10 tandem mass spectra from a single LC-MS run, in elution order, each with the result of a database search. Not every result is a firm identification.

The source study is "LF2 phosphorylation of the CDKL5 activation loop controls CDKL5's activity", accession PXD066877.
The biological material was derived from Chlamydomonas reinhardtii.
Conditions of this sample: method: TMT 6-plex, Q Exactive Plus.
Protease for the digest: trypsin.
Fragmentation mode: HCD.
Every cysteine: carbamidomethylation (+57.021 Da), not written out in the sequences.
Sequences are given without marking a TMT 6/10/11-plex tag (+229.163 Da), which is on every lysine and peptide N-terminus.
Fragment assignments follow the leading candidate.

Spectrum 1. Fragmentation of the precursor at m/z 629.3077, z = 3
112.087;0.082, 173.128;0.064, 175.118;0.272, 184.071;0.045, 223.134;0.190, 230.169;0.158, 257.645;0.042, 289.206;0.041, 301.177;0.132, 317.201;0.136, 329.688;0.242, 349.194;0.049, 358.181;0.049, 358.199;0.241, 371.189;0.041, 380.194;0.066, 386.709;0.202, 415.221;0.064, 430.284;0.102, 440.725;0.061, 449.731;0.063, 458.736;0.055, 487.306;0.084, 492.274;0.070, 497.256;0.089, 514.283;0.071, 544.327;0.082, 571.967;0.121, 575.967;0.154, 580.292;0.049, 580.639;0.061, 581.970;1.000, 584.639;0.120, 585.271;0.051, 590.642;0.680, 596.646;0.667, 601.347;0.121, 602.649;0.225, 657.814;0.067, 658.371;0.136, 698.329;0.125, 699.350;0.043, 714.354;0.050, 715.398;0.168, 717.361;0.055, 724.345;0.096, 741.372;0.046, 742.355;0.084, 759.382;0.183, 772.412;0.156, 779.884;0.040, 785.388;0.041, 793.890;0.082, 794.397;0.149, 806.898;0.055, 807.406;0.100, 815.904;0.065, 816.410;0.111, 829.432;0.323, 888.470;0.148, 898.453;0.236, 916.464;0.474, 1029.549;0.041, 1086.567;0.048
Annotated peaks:
mz,ion
175.118,y1
223.134,y4++
317.201,b1
430.284,b2
487.306,b3
544.327,b4
601.347,b5
658.371,b6
772.412,b8
829.432,b9
916.464,b10
1029.549,b11
1086.567,b12
514.283,y5-H3PO4
257.645,y5-H3PO4++
759.382,y8-H3PO4
380.194,y8-H3PO4++
898.453,b10-H2O
807.406,b18-H3PO4++
289.206,a1
888.470,a10
596.646,prec-H3PO4+++
112.087,immonium R-NH3
230.169,intact tag
Top candidate: SLGGGGGGGSLGSTS(+79.97)GGRR
Reliability: fairly confident
Mods: phosphorylation on S15; Chemical formula: C68[13C]4H126N26[15N]O30P; Mass error: +0.4 ppm; Bonds covered: 13 of 18; Order not shown by the fragments: S13-S15, G16-R18

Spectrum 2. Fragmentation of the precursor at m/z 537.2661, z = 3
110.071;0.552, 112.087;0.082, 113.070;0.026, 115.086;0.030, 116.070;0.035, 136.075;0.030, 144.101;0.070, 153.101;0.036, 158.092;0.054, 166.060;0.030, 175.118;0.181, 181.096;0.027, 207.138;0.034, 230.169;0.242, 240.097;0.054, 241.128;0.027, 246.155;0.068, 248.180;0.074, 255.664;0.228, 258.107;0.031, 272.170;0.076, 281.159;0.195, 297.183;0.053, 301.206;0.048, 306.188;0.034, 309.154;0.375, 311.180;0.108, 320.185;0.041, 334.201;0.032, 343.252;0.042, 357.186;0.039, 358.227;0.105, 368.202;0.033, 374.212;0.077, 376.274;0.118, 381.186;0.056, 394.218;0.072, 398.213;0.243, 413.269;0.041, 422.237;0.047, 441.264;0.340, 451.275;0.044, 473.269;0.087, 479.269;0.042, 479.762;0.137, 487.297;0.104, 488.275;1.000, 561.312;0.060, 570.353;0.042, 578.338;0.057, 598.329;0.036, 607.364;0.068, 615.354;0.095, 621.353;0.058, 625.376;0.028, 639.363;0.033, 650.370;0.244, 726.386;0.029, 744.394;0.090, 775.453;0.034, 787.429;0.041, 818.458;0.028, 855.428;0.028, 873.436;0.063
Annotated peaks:
mz,ion
175.118,y1
246.155,y2
374.212,y3
487.297,y4
615.354,y5
744.394,y6
873.436,y7
301.206,b1
358.227,b2
158.092,y1-NH3
357.186,y3-NH3
598.329,y5-NH3
726.386,y6-H2O
855.428,y7-H2O
441.264,b3-H3PO4
639.363,b5-H3PO4
112.087,immonium R-NH3
230.169,intact tag
Top candidate: AGT(+79.97)PTEEQIQAR
Reliability: fairly confident
Mods: phosphorylation on T3; Chemical formula: C61[13C]4H110N18[15N]O26P; Mass error: +3.3 ppm; Bonds covered: 9 of 11; Order not shown by the fragments: T3-T5

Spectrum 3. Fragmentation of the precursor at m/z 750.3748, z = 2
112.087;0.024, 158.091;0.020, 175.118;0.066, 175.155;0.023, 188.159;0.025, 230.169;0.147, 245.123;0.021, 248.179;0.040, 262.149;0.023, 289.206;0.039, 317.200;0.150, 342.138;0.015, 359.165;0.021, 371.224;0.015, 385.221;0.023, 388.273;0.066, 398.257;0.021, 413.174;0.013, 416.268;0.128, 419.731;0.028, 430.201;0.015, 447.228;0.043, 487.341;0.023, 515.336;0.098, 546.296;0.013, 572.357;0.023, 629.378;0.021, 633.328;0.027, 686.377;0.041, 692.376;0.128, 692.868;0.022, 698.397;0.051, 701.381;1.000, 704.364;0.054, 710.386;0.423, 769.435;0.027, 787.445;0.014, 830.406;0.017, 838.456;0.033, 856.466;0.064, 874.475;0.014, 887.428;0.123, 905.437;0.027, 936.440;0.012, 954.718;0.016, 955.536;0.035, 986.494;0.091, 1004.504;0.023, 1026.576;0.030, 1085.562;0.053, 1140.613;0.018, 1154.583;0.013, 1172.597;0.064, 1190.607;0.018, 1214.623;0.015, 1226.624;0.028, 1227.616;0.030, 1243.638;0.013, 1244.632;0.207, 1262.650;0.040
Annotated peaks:
mz,ion
175.118,y1
262.149,y2
447.228,y4
546.296,y5
633.328,y6
704.364,y7
317.200,b1
416.268,b2
515.336,b3
572.357,b4
629.378,b5
158.091,y1-NH3
245.123,y2-NH3
359.165,y3-NH3
430.201,y4-NH3
830.406,y9-H3PO4
887.428,y10-H3PO4
986.494,y11-H3PO4
1085.562,y12-H3PO4
398.257,b2-H2O
698.397,b6-H3PO4
769.435,b7-H3PO4
856.466,b8-H3PO4
936.440,b8-H2O
955.536,b9-H3PO4
1026.576,b10-H3PO4
1140.613,b11-H3PO4
289.206,a1
388.273,a2
487.341,a3
701.381,prec-H3PO4++
112.087,immonium R-NH3
230.169,intact tag
Top candidate: SVVGGS(+79.97)ASVANSR
Reliability: confident
Mods: phosphorylation on S6; Chemical formula: C55[13C]4H104N18[15N]O24P; Mass error: +0.4 ppm; Bonds covered: 11 of 12; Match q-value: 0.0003; Order not shown by the fragments: A10-N11

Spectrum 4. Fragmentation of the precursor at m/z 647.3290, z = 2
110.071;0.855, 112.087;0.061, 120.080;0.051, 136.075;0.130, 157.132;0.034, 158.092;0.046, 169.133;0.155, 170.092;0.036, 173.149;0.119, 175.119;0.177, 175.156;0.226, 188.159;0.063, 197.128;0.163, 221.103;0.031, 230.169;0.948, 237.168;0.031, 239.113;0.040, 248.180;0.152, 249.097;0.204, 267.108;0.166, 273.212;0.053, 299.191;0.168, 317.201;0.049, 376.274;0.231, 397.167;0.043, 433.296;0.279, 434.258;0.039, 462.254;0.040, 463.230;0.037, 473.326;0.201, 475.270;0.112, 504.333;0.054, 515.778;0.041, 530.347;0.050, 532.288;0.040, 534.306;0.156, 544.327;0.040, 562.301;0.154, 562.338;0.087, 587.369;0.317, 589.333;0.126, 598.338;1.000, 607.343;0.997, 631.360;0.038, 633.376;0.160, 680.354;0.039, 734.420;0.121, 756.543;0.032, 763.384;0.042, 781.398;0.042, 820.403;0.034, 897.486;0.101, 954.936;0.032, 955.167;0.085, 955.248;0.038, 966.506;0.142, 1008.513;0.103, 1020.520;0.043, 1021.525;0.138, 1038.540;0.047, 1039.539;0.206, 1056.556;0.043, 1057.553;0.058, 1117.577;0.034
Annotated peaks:
mz,ion
376.274,y1
433.296,y2
562.338,y3
633.376,y4
734.420,y5
897.486,y6
397.167,b1
544.327,y3-H2O
462.254,b2-H3PO4
763.384,b5-H3PO4
820.403,b6-H3PO4
598.338,prec-H3PO4++
136.075,immonium Y
230.169,intact tag
Top candidate: S(+79.97)YTAEGK
Reliability: confident
Mods: phosphorylation on S1; Chemical formula: C48[13C]8H91N10[15N]2O20P; Mass error: +1.2 ppm; Bonds covered: 6 of 6; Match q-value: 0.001; Order not shown by the fragments: none

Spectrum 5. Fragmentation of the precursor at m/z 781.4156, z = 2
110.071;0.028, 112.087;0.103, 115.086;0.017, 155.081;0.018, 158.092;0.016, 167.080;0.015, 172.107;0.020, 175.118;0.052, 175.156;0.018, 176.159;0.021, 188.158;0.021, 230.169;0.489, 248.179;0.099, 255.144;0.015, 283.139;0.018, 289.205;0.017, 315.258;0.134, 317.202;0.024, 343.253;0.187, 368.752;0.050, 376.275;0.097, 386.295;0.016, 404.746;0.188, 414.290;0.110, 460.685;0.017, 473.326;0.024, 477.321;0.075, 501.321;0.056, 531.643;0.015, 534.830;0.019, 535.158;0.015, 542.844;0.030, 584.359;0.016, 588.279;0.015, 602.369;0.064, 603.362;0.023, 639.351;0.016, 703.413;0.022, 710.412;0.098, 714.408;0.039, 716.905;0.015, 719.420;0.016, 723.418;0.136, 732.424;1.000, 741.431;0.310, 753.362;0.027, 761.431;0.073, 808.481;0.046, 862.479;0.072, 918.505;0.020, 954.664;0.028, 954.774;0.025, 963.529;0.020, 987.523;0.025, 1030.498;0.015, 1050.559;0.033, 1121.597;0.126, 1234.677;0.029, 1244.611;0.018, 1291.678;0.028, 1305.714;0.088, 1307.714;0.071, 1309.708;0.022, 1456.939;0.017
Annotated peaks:
mz,ion
376.275,y1
477.321,y2
343.253,b1
414.290,b2
501.321,b3
602.369,b4
703.413,b5
918.505,b8
603.362,y4-H3PO4
761.431,y6-H3PO4
862.479,y7-H3PO4
963.529,y8-H3PO4
1050.559,y9-H3PO4
1121.597,y10-H3PO4
584.359,b4-H2O
987.523,b9-H3PO4
315.258,a1
386.295,a2
473.326,a3
732.424,prec-H3PO4++
230.169,intact tag
Top candidate: IASTTGTGS(+79.97)TK
Reliability: fairly confident
Mods: phosphorylation on S9; Chemical formula: C57[13C]8H115N14[15N]2O25P; Mass error: +0.0 ppm; Bonds covered: 8 of 10; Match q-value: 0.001; Order not shown by the fragments: G6-G8

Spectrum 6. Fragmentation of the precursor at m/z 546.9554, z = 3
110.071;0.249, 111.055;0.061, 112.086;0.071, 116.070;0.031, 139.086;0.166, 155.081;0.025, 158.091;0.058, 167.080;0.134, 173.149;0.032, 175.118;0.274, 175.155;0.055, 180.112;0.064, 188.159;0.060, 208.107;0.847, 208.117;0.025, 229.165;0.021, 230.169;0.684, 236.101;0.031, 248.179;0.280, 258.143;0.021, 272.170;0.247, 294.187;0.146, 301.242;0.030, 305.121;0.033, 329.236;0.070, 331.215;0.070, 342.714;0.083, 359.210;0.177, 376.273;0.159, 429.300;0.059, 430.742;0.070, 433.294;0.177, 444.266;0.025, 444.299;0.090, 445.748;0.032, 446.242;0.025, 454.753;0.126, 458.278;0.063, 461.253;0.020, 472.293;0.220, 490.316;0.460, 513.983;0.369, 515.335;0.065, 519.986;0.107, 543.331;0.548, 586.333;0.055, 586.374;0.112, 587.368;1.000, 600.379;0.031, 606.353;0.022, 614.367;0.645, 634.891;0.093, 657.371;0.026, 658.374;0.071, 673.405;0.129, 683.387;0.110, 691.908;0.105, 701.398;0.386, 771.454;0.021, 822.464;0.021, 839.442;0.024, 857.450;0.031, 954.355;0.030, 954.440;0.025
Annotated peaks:
mz,ion
376.273,y1
433.294,y2
490.316,y3
587.368,y4
294.187,y4++
342.714,y5++
359.210,b1
472.293,b2
543.331,b3
614.367,b4
701.398,b5
683.387,b5-H2O
857.450,b7-H3PO4
331.215,a1
444.299,a2
515.335,a3
586.374,a4
673.405,a5
155.081,int. PG
230.169,intact tag
Top candidate: ELAASSS(+79.97)PPGGK
Reliability: tentative
Could also be: ELAASS(+79.97)SPPGGK [doubtful]

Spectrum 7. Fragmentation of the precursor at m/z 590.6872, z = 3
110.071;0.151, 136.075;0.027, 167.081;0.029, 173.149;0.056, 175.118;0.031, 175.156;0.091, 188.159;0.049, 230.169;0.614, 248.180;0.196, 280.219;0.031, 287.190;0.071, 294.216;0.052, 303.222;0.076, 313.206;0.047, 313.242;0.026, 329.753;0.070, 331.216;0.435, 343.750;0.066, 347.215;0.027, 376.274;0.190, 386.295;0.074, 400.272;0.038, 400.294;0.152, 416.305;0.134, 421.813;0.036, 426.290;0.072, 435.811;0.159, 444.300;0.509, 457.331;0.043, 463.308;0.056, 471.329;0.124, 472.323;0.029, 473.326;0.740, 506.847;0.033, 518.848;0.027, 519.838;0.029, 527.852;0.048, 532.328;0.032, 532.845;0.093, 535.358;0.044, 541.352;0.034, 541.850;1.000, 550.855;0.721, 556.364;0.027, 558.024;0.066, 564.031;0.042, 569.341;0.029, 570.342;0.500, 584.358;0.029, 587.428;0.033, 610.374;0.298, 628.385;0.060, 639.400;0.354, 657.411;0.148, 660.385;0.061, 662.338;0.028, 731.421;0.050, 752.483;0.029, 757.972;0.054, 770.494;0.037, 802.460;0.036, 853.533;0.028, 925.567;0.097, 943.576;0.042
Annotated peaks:
mz,ion
376.274,y1
463.308,y2
587.428,b1
294.216,b1++
343.750,b2++
400.294,b3++
435.811,b4++
471.329,b5++
506.847,b6++
535.358,b7++
532.328,y3-H3PO4
660.385,y5-H3PO4
731.421,y6-H3PO4
802.460,y7-H3PO4
558.024,prec-H3PO4+++
230.169,intact tag
Top candidate: KVLAAAGAS(+79.97)SK
Reliability: fairly confident
Mods: phosphorylation on S9; Chemical formula: C67[13C]12H140N16[15N]3O23P; Mass error: -1.3 ppm; Bonds covered: 9 of 10; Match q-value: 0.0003; Order not shown by the fragments: A8-S9

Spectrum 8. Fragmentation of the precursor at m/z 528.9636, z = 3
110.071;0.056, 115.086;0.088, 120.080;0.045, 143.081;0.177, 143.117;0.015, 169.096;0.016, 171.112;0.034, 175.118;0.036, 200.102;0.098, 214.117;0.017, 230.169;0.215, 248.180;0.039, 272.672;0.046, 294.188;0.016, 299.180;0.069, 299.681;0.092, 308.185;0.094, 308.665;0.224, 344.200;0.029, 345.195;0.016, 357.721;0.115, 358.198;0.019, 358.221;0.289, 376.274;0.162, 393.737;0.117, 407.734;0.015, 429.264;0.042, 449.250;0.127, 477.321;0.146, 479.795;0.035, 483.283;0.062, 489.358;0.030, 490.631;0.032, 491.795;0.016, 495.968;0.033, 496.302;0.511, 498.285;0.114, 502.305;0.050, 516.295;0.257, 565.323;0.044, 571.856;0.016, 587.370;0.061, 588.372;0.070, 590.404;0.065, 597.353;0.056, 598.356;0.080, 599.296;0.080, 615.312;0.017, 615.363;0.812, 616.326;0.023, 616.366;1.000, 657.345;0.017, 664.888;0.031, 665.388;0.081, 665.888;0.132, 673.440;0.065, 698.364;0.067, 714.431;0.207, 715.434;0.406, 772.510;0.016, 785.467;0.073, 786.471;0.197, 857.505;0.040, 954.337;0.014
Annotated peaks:
mz,ion
376.274,y1
477.321,y2
590.404,y3
345.195,b1
616.326,b3
308.665,b3++
358.198,b4++
407.734,b5++
673.440,y4-H3PO4
772.510,y5-H3PO4
571.856,y8-H3PO4++
483.283,b2-H2O
599.296,b3-NH3
698.364,b4-NH3
449.250,b6-H3PO4++
496.302,prec-H3PO4+++
230.169,intact tag
Top candidate: DRDVVT(+79.97)LTK
Reliability: confident
Mods: phosphorylation on T6; Chemical formula: C60[13C]8H120N15[15N]2O23P; Mass error: +0.0 ppm; Bonds covered: 7 of 8; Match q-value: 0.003; Order not shown by the fragments: R2-D3

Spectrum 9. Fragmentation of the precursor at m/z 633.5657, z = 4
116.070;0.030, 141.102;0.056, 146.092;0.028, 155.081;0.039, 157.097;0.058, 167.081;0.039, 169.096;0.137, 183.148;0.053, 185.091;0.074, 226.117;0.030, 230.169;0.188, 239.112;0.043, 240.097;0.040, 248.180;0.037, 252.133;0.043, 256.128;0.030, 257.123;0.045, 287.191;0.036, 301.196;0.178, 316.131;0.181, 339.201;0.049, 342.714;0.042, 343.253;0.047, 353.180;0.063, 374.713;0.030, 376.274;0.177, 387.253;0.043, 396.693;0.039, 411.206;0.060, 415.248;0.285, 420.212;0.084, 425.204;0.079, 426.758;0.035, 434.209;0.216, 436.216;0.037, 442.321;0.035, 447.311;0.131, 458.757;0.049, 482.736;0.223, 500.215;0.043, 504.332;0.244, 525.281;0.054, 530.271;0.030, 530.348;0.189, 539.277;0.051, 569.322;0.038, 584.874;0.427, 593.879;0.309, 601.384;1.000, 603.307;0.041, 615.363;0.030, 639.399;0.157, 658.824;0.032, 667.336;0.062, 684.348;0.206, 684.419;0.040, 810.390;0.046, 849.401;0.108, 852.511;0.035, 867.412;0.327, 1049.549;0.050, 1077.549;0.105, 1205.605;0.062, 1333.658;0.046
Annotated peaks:
mz,ion
376.274,y1
447.311,y2
504.332,y3
601.384,y4
301.196,y4++
374.713,y5++
458.757,y7++
287.191,b1
415.248,b2
569.322,b4
684.348,b5
684.419,y5-CH4SO
342.714,y5-CH4SO++
852.511,y7-CH4SO
426.758,y7-CH4SO++
810.390,b7-H3PO4
867.412,b8-H3PO4
1077.549,b10-H3PO4
1205.605,b11-H3PO4
1333.658,b12-H3PO4
387.253,a2
141.102,int. PA-CO
155.081,int. PG
157.097,int. PS-CO
167.081,int. PS-H2O
169.096,int. PA
185.091,int. PS
226.117,int. QP
256.128,int. SPA
257.123,int. QQ
316.131,int. PAM(+15.99)
339.201,int. PLQ
353.180,int. PSPA
500.215,int. PSPAM(+15.99)
230.169,intact tag
Top candidate: GQPGDGS(+79.97)GPLQQPSPAM(+15.99)PGAK
Reliability: confident
Mods: phosphorylation on S7 and oxidation on M17; Chemical formula: C99[13C]8H174N27[15N]2O37PS; Mass error: +1.7 ppm; Bonds covered: 10 of 20; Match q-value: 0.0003; Order not shown by the fragments: P3-G4, G6-S14, P15-A16

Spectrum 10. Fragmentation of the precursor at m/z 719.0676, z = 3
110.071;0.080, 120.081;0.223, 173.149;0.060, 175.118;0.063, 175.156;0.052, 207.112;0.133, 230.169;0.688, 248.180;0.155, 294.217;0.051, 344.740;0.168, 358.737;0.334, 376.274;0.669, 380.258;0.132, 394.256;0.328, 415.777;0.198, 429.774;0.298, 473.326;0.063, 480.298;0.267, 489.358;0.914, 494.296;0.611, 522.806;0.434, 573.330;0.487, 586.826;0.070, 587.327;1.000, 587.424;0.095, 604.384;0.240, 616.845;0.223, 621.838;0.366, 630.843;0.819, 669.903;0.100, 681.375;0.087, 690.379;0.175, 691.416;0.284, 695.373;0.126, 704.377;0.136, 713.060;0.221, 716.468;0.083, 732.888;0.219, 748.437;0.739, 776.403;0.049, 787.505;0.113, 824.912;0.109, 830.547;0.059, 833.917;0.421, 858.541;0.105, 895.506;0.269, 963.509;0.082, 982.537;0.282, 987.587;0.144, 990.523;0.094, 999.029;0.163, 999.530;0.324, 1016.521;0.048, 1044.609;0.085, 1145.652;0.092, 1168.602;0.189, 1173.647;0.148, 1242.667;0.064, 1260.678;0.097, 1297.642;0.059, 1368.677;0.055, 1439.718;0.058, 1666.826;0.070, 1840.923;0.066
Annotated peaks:
mz,ion
376.274,y1
489.358,y2
604.384,y3
691.416,y4
748.437,y5
895.506,y6
982.537,y7
1168.602,y9
1297.642,y10
1368.677,y11
1439.718,y12
587.424,b1
294.217,b1++
716.468,b2
358.737,b2++
787.505,b3
394.256,b3++
858.541,b4
429.774,b4++
987.587,b5
494.296,b5++
1044.609,b6
522.806,b6++
1173.647,b7
587.327,b7++
1260.678,b8
630.843,b8++
704.377,b9++
732.888,b10++
776.403,b11++
1666.826,b12
833.917,b12++
1242.667,b8-H2O
621.838,b8-H2O++
695.373,b9-H2O++
824.912,b12-H2O++
830.547,a4
1145.652,a7
713.060,prec-H2O+++
120.081,immonium F
230.169,intact tag
Top candidate: KEAAEGESFGSDLK
Reliability: confident
Mods: only the fixed ones; Chemical formula: C86[13C]12H158N19[15N]3O31; Mass error: +1.5 ppm; Bonds covered: 13 of 13; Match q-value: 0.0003; Order not shown by the fragments: none